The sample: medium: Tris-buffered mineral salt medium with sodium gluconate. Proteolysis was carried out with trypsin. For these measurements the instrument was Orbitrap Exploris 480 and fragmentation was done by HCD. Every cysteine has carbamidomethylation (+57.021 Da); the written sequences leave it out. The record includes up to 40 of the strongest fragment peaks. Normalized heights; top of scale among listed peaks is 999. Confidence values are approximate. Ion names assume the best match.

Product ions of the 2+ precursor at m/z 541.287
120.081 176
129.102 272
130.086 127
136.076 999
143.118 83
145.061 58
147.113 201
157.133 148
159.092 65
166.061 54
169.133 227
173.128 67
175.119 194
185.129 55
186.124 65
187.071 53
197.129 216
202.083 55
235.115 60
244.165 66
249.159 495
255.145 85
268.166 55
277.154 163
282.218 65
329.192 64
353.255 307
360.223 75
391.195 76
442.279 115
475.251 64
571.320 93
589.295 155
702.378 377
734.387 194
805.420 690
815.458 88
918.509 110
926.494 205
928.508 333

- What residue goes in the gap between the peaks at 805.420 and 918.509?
  Taking the difference yields 113.089, in agreement with leucine or isoleucine (L/I), residue mass 113.084.

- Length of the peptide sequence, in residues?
  9 residues in total.

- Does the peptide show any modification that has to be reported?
  No, there is none to report.

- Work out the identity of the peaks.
  175.119 is y1 +R | 329.192 is y3 +GP | 442.279 is y4 +L | 571.320 is y5 +E | 734.387 is y6 +Y | 805.420 is y7 +A | 918.509 is y8 +L | 277.154 is b2 +YL | 255.145 is y2-NH3 | 249.159 is a2 | 157.133 is int LA-CO | 185.129 is int LA | 268.166 is int LGP | 136.076 is immonium Y

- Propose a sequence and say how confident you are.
  YLAYELGPR
Certainty: high

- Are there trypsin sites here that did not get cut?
  Zero.

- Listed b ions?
  b2.

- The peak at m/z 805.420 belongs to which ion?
  The signal at m/z 805.420 corresponds to y7, namely the last 7 residues (AYELGPR), charge 1+.